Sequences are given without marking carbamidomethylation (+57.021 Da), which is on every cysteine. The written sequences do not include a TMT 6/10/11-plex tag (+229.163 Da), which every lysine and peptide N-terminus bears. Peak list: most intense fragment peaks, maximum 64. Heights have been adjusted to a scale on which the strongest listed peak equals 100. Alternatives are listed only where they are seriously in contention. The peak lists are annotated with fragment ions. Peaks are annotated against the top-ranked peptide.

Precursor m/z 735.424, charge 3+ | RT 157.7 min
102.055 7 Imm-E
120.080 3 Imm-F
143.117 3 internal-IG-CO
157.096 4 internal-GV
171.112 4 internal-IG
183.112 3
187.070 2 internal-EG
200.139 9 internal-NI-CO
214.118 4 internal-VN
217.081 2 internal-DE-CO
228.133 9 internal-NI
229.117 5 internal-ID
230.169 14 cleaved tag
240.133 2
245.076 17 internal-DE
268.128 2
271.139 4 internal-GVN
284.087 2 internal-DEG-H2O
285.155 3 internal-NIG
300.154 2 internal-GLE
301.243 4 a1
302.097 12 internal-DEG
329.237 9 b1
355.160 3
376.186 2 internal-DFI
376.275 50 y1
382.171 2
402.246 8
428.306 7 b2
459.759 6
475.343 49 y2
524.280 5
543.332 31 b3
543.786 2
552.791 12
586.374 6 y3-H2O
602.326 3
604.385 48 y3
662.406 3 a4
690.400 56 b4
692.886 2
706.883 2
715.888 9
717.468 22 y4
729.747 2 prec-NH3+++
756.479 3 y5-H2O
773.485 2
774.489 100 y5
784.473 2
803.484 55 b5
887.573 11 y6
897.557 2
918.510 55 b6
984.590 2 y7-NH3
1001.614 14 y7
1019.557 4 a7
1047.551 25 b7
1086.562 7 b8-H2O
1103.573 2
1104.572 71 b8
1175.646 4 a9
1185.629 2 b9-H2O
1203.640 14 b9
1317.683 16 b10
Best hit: VVDFIDEGVNIGLEVK
Posterior probability: 0.99
Alternative assignments: none close
Mods: only the fixed ones
Elemental formula: C95[13C]8H168N20[15N]2O30
Calculated mass: 2203.2506 Da
Explained intensity: 92%
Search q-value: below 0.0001
Protein match: Serine hydroxymethyltransferase (SHMT2, A0ABI7YGU1)
Precursor neutral mass: 2203.250 Da
Order taken from the database: none

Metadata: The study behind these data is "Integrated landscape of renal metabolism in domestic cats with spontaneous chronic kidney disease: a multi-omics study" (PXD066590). The sample is from Felis catus. Conditions of this sample: material: kidney cortex. Proteins were subjected to digestion with trypsin. Recorded on Orbitrap Fusion Lumos.